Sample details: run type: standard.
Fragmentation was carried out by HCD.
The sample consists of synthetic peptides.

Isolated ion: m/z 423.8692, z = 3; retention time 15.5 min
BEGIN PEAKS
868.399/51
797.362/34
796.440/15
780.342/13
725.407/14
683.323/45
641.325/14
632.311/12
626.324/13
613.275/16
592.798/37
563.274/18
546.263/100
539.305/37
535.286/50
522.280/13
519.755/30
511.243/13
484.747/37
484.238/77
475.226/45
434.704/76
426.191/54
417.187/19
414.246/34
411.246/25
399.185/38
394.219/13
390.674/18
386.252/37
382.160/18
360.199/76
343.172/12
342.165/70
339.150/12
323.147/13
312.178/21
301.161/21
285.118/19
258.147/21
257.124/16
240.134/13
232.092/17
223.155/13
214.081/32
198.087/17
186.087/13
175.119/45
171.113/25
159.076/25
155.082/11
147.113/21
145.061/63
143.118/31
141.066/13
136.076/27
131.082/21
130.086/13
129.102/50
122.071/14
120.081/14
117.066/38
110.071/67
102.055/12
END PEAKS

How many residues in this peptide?
13 residues long.

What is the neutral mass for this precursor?
The m/z less the proton mass (1.00728), all multiplied by 3, is 1268.586 Da.

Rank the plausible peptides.
1) SGSAVANHADQGR (prob. 99%)

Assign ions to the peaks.
110.071: immonium H, 117.066: a2, 131.082: internal SA-28, 141.066: internal SA-18, 143.118: internal AV-28, 145.061: b2, 159.076: internal SA, 171.113: internal AV, 175.119: y1, 186.087: internal AN, 214.081: b3-18, 232.092: b3, 240.134: internal SAV-18, 258.147: internal SAV, 285.118: b4-18, 323.147: internal ANH, 342.165: y6^2+, 343.172: y3-17, 360.199: y3, 390.674: y7-17^2+, 399.185: y7^2+, 426.191: y8-17^2+, 434.704: y8^2+, 475.226: y4, 484.238: y9^2+, 511.243: y10-17^2+, 519.755: y10^2+, 546.263: y5, 563.274: y11^2+, 683.323: y6, 780.342: y7-17, 797.362: y7, 868.399: y8

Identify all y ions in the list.
y1, y3, y4, y5, y6, y7, y8, y9, y10 and y11.

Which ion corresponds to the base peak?
The peak at m/z 546.263 is y5: the last 5 residues (ADQGR), charge 1+.

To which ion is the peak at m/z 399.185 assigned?
Ion y7^2+ is the peak at m/z 399.185: the last 7 residues (NHADQGR), charge 2+.